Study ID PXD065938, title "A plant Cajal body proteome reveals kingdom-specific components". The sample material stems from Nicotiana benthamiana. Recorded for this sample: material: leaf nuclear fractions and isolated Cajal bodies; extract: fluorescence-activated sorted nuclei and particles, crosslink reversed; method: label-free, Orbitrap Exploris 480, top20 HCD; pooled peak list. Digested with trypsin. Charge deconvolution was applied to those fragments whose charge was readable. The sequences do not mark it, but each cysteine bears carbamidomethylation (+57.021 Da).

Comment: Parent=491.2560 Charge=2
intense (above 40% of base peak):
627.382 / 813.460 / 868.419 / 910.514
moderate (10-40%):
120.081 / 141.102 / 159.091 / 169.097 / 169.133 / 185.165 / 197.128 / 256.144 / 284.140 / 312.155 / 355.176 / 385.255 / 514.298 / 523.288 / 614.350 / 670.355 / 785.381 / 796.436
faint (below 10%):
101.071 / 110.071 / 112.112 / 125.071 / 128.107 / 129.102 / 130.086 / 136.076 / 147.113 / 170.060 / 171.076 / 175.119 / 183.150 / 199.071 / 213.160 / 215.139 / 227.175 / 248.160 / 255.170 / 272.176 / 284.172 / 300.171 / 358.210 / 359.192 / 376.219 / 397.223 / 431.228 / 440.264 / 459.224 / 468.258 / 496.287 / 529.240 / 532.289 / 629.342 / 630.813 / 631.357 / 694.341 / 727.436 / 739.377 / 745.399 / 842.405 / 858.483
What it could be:
1. [Delta:H(2)C(2)]-LGDFFQTK, favoured
Precursor neutral mass: 980.497 Da
Interpreted peaks:
101.071: imm. Q
112.112: a(1)
120.081: imm. F
129.102: y(1)-H2O
130.086: y(1)-NH3
147.113: y(1)
169.133: a(2)
197.128: b(2)
248.160: y(2)
312.155: b(3)
358.210: y(3)-H2O
359.192: y(3)-NH3
376.219: y(3)
431.228: a(4)
459.224: b(4)
523.288: y(4)
670.355: y(5)
785.381: y(6)
842.405: y(7)